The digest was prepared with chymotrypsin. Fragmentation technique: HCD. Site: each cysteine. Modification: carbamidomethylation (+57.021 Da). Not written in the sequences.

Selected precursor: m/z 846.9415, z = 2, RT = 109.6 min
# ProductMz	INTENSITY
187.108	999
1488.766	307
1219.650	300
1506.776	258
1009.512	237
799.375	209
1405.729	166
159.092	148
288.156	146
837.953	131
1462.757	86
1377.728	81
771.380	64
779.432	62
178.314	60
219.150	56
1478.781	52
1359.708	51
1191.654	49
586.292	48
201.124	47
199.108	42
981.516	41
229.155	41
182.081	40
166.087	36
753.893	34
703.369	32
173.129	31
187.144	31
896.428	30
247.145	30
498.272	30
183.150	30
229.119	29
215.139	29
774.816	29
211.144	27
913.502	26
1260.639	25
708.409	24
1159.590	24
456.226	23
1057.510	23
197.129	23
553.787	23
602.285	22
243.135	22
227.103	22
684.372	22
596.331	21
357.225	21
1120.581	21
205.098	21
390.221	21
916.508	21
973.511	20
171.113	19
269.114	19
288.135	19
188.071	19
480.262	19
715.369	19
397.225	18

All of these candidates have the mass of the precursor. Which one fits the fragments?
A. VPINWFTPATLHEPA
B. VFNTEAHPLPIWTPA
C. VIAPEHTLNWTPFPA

B, peptide VFNTEAHPLPIWTPA. Matched ions (b and y): 5 for A, 13 for B and 4 for C.

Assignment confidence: secure
What each peak is:
* 159.092 = W immonium
* 171.113 = internal TP-CO
* 183.150 = internal PL-CO
* 187.108 = y2
* 199.108 = internal TP
* 211.144 = internal PL
* 219.150 = a2
* 247.145 = b2
* 288.135 = internal WT
* 288.156 = y3
* 397.225 = internal PIW
* 456.226 = y4-H2O
* 498.272 = internal PIWT
* 553.787 = b10 2+
* 684.372 = y6
* 703.369 = b12 2+
* 708.409 = internal PLPIWT
* 753.893 = b13 2+
* 771.380 = a7
* 799.375 = b7
* 896.428 = b8
* 981.516 = a9
* 1009.512 = b9
* 1191.654 = a11
* 1219.650 = b11
* 1377.728 = a12
* 1405.729 = b12
* 1478.781 = a13
* 1488.766 = b13-H2O
* 1506.776 = b13